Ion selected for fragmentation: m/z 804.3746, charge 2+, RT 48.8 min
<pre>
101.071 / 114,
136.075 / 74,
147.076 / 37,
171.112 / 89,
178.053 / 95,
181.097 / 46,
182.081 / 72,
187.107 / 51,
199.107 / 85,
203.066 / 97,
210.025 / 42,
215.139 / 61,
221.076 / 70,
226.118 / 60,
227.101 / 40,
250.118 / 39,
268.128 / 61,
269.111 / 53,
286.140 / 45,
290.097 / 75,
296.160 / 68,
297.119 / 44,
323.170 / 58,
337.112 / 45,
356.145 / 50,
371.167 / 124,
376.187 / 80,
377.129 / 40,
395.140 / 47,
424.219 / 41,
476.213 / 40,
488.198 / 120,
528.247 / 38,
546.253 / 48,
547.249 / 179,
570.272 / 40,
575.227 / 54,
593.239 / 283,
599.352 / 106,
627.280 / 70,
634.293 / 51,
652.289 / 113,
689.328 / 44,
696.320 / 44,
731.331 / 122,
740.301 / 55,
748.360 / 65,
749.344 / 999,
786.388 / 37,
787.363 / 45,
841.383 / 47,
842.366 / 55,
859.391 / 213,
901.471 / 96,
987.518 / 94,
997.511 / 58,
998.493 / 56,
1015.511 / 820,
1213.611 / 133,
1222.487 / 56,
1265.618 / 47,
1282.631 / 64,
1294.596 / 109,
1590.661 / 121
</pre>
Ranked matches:
1. LSRLESGGTNPTSSDS - 0.90
Molecular formula: C63H106N20O29
Monoisotopic mass: 1606.7435 Da
Taxon: Mus musculus
Precursor neutral mass: 1606.735 Da
Residues the ladder does not order: L1-E5, S6-T9, P11-T12, D15-S16
Fragment matches:
<pre>
101.071 / 114 (?),
136.075 / 74 (?),
147.076 / 37 (?),
171.112 / 89 (?),
178.053 / 95 (?),
181.097 / 46 (?),
182.081 / 72 (?),
187.107 / 51 (?),
199.107 / 85 (?),
203.066 / 97 (y2-H2O+),
210.025 / 42 (?),
215.139 / 61 (?),
221.076 / 70 (y2+),
226.118 / 60 (?),
227.101 / 40 (?),
250.118 / 39 (?),
268.128 / 61 (internal PTS-H2O),
269.111 / 53 (?),
286.140 / 45 (internal PTS),
290.097 / 75 (y3-H2O+),
296.160 / 68 (?),
297.119 / 44 (?),
323.170 / 58 (?),
337.112 / 45 (?),
356.145 / 50 (?),
371.167 / 124 (?),
376.187 / 80 (?),
377.129 / 40 (y4-H2O+),
395.140 / 47 (y4+),
424.219 / 41 (?),
476.213 / 40 (?),
488.198 / 120 (internal PTSSD),
528.247 / 38 (?),
546.253 / 48 (?),
547.249 / 179 (?),
570.272 / 40 (?),
575.227 / 54 (y6-H2O+),
593.239 / 283 (y6+),
599.352 / 106 (b5+),
627.280 / 70 (?),
634.293 / 51 (?),
652.289 / 113 (?),
689.328 / 44 (?),
696.320 / 44 (?),
731.331 / 122 (?),
740.301 / 55 (?),
748.360 / 65 (?),
749.344 / 999 (?),
786.388 / 37 (?),
787.363 / 45 (?),
841.383 / 47 (?),
842.366 / 55 (?),
859.391 / 213 (?),
901.471 / 96 (b9+),
987.518 / 94 (a10+),
997.511 / 58 (b10-H2O+),
998.493 / 56 (b10-NH3+),
1015.511 / 820 (b10+),
1213.611 / 133 (b12+),
1222.487 / 56 (?),
1265.618 / 47 (?),
1282.631 / 64 (b13-H2O+),
1294.596 / 109 (?),
1590.661 / 121 (?)
</pre>
Likely interfering peptide: GQQPPTSYPPQTGSY, 2+, precursor 804.37. Ions: 182.081: y1+, 269.111: y2+, 652.289: y6+, 749.344: y7+, 859.391: b8+, 1294.596: y12+

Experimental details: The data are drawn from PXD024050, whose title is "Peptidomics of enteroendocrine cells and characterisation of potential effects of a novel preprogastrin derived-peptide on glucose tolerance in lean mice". Sample from Mus musculus. The peptides were not produced by a protease digestion step. These spectra were measured on Q Exactive.